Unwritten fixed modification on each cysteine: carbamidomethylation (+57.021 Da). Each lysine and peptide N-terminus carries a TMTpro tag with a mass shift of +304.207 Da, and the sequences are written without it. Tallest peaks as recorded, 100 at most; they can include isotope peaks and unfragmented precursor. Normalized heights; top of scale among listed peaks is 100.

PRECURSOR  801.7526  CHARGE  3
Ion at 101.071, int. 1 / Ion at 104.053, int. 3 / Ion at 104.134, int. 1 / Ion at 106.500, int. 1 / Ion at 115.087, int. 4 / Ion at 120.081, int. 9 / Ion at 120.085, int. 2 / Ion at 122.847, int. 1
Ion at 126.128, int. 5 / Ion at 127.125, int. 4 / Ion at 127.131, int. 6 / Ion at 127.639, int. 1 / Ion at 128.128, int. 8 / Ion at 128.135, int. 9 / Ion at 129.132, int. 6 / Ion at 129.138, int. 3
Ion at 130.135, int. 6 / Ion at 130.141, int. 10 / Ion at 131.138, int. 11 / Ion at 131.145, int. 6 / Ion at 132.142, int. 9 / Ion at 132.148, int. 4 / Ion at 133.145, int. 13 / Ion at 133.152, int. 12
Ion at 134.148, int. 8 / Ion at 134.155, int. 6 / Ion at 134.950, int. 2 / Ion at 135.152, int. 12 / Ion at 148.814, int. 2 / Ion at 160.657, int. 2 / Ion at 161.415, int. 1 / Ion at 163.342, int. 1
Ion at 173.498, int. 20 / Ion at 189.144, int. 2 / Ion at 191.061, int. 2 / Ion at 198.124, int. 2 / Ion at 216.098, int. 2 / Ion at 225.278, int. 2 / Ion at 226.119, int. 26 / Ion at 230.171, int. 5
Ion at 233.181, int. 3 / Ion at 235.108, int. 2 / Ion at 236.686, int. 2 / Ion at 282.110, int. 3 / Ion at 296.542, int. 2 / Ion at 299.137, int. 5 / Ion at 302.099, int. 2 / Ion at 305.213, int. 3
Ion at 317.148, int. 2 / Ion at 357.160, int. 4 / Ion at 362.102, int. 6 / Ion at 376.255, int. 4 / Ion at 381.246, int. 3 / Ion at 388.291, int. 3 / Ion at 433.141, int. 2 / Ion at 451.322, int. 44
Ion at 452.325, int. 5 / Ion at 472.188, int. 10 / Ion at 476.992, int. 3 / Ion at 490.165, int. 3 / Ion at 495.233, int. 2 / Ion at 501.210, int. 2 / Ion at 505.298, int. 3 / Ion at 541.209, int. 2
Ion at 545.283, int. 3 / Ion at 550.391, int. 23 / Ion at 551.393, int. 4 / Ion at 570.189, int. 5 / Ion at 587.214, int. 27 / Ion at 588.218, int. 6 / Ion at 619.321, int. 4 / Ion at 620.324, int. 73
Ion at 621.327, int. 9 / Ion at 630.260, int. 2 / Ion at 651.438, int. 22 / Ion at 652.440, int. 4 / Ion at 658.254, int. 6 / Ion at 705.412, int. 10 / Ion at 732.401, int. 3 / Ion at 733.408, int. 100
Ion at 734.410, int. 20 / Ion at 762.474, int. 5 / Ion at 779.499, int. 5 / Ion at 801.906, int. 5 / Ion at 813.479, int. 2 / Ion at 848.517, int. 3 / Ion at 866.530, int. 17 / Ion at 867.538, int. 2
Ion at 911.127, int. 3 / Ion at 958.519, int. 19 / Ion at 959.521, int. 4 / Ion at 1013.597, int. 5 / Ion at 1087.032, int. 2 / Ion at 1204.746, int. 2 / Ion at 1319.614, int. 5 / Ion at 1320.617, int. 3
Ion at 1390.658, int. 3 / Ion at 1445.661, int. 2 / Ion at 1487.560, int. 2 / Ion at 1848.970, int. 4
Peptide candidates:
1) AEDIPQMDDAFSQTVK, very strong, 99%
Mods: only the fixed ones; Precursor mass error: +3.1 ppm; Intensity explained: 86%; Cleavages seen: 12 of 15
Identified fragments:
mz,ion
451.322,y1+
550.391,y2+
651.438,y3+
779.499,y4+
866.530,y5+
1013.597,y6+
376.255,b1+
505.298,b2+
620.324,b3+
733.408,b4+
958.519,b6+
1319.614,b9+
1390.658,b10+
762.474,y4-NH3+
381.246,y4-H2O++
848.517,y5-H2O+
705.412,a4+
198.124,PQ-CO internal
216.098,SQ internal
226.119,PQ internal
235.108,FS internal
299.137,SQT-H2O internal
302.099,DDA internal
317.148,SQT internal
357.160,PQM internal
362.102,MDD internal
433.141,MDDA internal
472.188,PQMD internal
490.165,QMDD internal
587.214,PQMDD internal
658.254,PQMDDA internal
101.071,imm Q
104.053,imm M
120.081,imm F
305.213,intact tag
126.128,reporter
127.125,reporter
127.131,reporter
128.128,reporter
128.135,reporter
129.132,reporter
129.138,reporter
130.135,reporter
130.141,reporter
131.138,reporter
131.145,reporter
132.142,reporter
132.148,reporter
133.145,reporter
133.152,reporter
134.148,reporter
134.155,reporter
135.152,reporter
452.325,y1+ isotope
551.393,y2+ isotope
588.218,PQMDD internal isotope
621.327,b3+ isotope
652.440,y3+ isotope
734.410,b4+ isotope
867.538,y5+ isotope
959.521,b6+ isotope
1320.617,b9+ isotope

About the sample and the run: The sample analysed here came from Mus musculus. Proteins were cut into peptides with trypsin. Which instrument and fragmentation? Orbitrap Fusion and HCD.